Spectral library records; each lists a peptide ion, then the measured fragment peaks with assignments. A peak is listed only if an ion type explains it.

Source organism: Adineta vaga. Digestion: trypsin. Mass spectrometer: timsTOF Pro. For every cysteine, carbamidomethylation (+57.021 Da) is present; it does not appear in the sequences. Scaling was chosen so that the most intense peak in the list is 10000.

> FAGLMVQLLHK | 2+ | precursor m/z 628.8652
(276.13, 4841) b3
(284.18, 2317) y2
(361.22, 2214) a4
(389.22, 2209) b4
(397.25, 1915) y3
(510.34, 1862) y4
(519.81, 2069) y9 2+
(520.26, 1212) b5
(555.33, 1234) y10 2+
(621.37, 514) y5-NH3
(638.40, 4841) y5
(737.47, 9541) y6
(868.51, 10000) y7
(981.59, 1299) y8
(1038.62, 7310) y9
(1109.65, 1444) y10
Probability correct: 99%

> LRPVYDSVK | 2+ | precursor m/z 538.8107
(253.17, 1296) b2-NH3
(270.19, 604) b2
(333.22, 403) y3
(466.32, 2881) b4
(475.22, 1007) internal-PVYD
(529.81, 646) precursor-H2O 2+
(562.25, 439) internal-PVYDS
(611.31, 677) y5
(629.38, 1305) b5
(710.38, 403) y6
(744.40, 10000) b6
(803.44, 1537) a7
(807.42, 2423) y7
(813.43, 1791) b7-H2O
(831.44, 7725) b7
(902.51, 4250) a8
(930.51, 2168) b8
Probability correct: 99%